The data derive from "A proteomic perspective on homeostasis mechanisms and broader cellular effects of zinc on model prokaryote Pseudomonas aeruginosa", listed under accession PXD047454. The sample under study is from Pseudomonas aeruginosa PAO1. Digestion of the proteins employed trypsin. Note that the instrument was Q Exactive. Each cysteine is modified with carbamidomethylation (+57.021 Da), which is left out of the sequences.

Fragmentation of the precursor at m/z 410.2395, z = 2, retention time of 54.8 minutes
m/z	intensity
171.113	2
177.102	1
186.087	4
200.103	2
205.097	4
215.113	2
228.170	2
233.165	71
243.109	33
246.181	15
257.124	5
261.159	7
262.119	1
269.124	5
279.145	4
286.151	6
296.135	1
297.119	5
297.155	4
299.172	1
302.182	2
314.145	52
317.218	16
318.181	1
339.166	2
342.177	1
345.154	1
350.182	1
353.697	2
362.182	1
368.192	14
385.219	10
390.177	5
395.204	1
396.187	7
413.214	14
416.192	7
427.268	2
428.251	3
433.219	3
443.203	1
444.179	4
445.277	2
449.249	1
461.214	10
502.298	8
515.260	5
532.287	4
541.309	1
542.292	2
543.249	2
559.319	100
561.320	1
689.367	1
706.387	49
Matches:
  LFGGQAVK [99%]
Modifications: none; Mass error: -0.7 ppm; Matched intensity: 76%; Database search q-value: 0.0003; Protein: Large ribosomal subunit protein bL27 (rpmA, Q9HVL7); Observed mass: 818.464 Da
Marked peaks:
ion	m/z
y2	246.18
y3	317.22
y4	445.28
y5	502.30
y6	559.32
y7	706.39
y7++	353.70
b2	261.16
b3	318.18
y2-H2O	228.17
y4-H2O	427.27
y4-NH3	428.25
y6-NH3	542.29
y7-NH3	689.37
a2	233.17
AV internal	171.11
FG-CO internal	177.10
GQ internal	186.09
QA internal	200.10
FG internal	205.10
GGQ internal	243.11
GQA internal	257.12
FGG internal	262.12
QAV internal	299.17
GGQA internal	314.15
FGGQ internal	390.18